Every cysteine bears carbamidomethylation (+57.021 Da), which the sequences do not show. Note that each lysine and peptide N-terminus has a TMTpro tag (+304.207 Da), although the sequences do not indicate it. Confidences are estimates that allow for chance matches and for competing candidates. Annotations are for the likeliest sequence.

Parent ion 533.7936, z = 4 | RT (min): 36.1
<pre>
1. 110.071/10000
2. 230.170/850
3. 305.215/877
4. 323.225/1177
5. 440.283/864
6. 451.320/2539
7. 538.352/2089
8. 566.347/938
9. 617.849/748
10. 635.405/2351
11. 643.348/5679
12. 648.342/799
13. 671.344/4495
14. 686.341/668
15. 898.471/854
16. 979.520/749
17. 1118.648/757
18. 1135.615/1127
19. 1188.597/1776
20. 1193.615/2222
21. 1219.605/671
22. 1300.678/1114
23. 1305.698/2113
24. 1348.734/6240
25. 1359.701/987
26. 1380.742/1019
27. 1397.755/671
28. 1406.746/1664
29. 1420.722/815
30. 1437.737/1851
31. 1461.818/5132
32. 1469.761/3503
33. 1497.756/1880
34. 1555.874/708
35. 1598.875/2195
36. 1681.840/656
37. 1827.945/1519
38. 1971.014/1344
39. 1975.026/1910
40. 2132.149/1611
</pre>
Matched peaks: 110.071 imm. H, 305.215 intact tag, 451.320 y1, 538.352 y2, 617.849 y8^2+, 635.405 y3, 643.348 a3, 671.344 b3, 898.471 b5, 979.520 y6, 1135.615 y7, 1348.734 y9, 1461.818 y10, 1469.761 a10, 1497.756 b10, 1598.875 y11, 1681.840 b12, 2132.149 prec
ID: NDHLNVRPSCPSK, 99%
PTMs: only the fixed ones
Chemical formula: C78[13C]14H152N24[15N]4O27S
Calculated monoisotopic mass: 2131.1454 Da
Matched intensity: 67%
Bond coverage: 9 of 12
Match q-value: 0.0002
Measured neutral mass: 2131.145 Da

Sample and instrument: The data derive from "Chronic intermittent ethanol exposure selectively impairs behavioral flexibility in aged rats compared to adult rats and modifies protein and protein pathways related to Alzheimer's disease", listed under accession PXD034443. This sample is of Rattus norvegicus origin. The sample: material: hippocampus; time: young adult (8 weeks old at start); tmt mix: ethanol gavage and water gavage rats; fraction: 3. enzyme=trypsin. Instrument of acquisition: Q Exactive HF.